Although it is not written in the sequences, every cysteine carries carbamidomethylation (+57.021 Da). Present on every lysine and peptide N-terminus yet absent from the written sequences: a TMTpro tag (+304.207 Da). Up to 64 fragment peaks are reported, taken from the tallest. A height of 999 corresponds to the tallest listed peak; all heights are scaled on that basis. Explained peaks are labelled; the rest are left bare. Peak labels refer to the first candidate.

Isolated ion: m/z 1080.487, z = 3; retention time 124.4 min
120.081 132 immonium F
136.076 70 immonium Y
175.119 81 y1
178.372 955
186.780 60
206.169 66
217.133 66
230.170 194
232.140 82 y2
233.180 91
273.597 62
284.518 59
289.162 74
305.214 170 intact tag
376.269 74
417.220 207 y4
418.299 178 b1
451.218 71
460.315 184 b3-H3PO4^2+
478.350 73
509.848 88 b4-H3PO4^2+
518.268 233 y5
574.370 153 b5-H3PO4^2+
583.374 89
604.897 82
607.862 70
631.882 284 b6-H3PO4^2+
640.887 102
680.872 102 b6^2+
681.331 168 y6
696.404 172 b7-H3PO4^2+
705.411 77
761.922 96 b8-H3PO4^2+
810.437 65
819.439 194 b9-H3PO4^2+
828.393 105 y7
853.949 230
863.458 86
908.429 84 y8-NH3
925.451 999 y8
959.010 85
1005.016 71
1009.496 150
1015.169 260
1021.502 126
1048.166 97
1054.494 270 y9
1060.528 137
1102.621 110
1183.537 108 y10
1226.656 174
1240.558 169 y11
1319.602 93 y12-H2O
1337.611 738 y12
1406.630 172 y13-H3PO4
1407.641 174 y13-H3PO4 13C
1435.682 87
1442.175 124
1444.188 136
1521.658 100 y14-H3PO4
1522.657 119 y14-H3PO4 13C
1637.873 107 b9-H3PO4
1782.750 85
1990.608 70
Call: LKS(ph)VEDEMDS(ph)PGEEPFYTGQGR
Certainty: firm, 99%
Other candidates: none
PTMs: phosphorylation on S3 and phosphorylation on S10
Elemental formula: C121[13C]14H211N29[15N]4O52P2S
Matched intensity: 57%
Cleavages seen: 13 of 21
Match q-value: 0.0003
Order not shown by the fragments: K2-D6, E7-S10, G19-Q20

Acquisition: The sample was taken from Mus musculus. Sample conditions: material: pancreas tissue; extract: phosphopeptide enrichment (Fe-NTA). Enzymatic digestion was performed using trypsin. Run on Orbitrap Fusion Lumos, fragmented with HCD.